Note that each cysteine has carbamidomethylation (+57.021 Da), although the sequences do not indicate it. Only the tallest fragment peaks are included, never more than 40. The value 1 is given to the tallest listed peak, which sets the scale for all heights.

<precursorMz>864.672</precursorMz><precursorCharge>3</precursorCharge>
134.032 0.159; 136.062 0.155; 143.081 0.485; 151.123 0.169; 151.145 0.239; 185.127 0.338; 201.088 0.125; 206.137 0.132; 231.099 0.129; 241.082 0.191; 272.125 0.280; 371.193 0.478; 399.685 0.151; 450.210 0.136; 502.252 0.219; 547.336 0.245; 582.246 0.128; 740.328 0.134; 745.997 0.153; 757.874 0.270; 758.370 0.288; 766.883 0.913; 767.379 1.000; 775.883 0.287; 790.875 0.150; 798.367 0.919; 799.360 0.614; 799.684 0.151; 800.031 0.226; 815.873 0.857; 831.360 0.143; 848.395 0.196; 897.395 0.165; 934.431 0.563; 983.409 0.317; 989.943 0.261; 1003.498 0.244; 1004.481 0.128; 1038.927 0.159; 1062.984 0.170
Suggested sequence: no peptide assigned
Neutral mass: 2590.994 Da

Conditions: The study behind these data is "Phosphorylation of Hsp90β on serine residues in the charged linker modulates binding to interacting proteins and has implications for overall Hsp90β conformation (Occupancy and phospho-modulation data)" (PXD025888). The sample was taken from Homo sapiens. Which instrument? Orbitrap Fusion.